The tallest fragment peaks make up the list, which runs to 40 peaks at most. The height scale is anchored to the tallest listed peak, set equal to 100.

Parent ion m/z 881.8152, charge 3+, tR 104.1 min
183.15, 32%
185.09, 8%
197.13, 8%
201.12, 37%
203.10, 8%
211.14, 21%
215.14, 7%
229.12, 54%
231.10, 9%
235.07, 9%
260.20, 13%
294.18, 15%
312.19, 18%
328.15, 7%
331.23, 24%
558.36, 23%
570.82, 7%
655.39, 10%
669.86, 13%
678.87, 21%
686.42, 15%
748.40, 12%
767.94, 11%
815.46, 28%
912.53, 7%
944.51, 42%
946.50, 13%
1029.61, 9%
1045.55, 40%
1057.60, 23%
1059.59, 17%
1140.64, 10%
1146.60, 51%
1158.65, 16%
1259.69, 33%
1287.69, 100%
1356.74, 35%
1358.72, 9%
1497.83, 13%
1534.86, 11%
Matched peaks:
y2 +LK	260.20
y3 +A	331.23
y6 +GGI	558.36
y7 +Q	686.42
y8 +E	815.46
y10 +TE	1045.55
y11 +T	1146.60
y12 +L	1259.69
y13 +P	1356.74
y13(2+)	678.87
b2 +VE	229.12
b6	748.40
b8 +PV	944.51
b9 +I	1057.60
b10 +T	1158.65
b11 +E	1287.69
b13 +PL	1497.83
y13-H2O(2+)	669.86
b10-H2O	1140.64
b10-H2O(2+)	570.82
a2	201.12
a9	1029.61
internal PL-CO	183.15
internal TT-H2O	185.09
internal PV	197.13
internal TT	203.10
internal PL	211.14
internal IT	215.14
internal TE	231.10
internal PLT-H2O	294.18
internal PLT	312.19
internal TEP	328.15
Likeliest peptide: VELSYRPVITEPLTTEEQGGIALK
Assignment confidence: very strong
Modifications: none
Elemental formula: C118H195N29O39
Calculated mass: 2642.4167 Da
Error: +2.7 ppm
Explained intensity: 90%
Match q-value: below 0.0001
Organism: Ruegeria pomeroyi
Measured neutral mass: 2642.424 Da
Residues whose order the peaks leave open: V1-E2, L3-R6, P7-V8, T15-E16, G19-I21, L23-K24

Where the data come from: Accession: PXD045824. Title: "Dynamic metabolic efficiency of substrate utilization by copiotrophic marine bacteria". Species in the dataset: Alteromonas macleodii and Ruegeria pomeroyi DSS-3. Sample conditions: strain: DSS-3; material: cells; medium: acetate. Peptides were generated by digestion with trypsin. Analysis was carried out on Orbitrap Fusion.